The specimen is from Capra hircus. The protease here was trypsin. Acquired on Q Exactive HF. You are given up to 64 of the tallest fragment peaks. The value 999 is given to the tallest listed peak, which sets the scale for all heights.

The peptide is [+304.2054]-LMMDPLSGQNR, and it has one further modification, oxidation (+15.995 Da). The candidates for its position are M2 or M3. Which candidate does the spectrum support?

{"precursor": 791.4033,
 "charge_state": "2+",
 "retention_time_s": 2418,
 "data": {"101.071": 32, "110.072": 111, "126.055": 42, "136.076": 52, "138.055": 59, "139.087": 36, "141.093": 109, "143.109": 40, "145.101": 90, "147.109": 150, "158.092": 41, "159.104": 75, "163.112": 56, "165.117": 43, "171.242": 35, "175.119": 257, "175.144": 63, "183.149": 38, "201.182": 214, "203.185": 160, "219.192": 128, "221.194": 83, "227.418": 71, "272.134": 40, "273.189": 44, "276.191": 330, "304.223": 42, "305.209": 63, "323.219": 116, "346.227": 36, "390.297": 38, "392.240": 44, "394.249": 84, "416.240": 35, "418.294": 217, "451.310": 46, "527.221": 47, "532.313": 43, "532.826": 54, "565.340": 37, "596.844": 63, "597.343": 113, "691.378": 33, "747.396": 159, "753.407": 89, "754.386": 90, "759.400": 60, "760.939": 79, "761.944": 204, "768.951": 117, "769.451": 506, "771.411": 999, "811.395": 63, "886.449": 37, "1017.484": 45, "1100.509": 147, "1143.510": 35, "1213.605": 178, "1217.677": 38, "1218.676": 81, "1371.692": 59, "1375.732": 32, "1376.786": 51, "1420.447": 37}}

The modification is placed on M2, which gives [+304.2054]-LM[+15.9949]MDPLSGQNR. Placement on M2 fits b_2+ at 565.340 and y_9+ at 1017.484; placement on M3 does not.

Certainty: 0.95
Ions assigned: imm. Q 101.071, y_1-NH3+ 158.092, y_1+ 175.119, y_2-NH3+ 272.134, a_1+ 390.297, b_1+ 418.294, b_2+ 565.340, y_7-H2O+ 753.407, y_7-NH3+ 754.386, y_7+ 771.411, b_4+ 811.395, y_8+ 886.449, y_9+ 1017.484